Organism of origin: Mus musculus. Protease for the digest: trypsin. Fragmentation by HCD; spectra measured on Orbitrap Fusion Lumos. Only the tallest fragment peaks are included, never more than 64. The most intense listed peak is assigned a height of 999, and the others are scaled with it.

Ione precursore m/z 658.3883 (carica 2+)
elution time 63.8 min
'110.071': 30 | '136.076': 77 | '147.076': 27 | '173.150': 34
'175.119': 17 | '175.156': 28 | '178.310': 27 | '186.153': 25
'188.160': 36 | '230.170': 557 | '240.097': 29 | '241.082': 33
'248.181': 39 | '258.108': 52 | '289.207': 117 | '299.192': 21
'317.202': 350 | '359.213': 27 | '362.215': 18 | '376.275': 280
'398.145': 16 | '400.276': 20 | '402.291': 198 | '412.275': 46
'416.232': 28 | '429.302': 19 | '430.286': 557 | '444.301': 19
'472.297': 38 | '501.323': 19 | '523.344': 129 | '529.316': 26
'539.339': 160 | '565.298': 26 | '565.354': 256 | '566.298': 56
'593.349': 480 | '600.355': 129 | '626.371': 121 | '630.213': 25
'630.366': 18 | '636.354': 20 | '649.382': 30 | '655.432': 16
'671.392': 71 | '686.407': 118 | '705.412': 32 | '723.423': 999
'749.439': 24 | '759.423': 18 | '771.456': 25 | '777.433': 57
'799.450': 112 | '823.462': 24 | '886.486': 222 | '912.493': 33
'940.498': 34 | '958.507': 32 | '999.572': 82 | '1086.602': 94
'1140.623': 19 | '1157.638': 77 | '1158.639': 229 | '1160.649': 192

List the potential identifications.
(tmt)-SLYPSYK(tmt) [99%]

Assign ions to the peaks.
imm. Y (136.076), intact tag (230.170), a1 (289.207), b1 (317.202), y4^2 (362.215), y1 (376.275), a2 (402.291), b2-H2O (412.275), b2 (430.286), y2 (539.339), a3 (565.354), b3 (593.349), y3 (626.371), precursor-H2O^2 (649.382), y4-H2O (705.412), y4 (723.423), a5 (749.439), b5-H2O (759.423), b5 (777.433), y5 (886.486), b6 (940.498), y6 (999.572)

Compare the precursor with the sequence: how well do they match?
Calculated m/z: 658.3867; error: +2.4 ppm.

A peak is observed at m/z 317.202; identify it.
That peak, m/z 317.202, is b1: the first residue (S), charge 1+.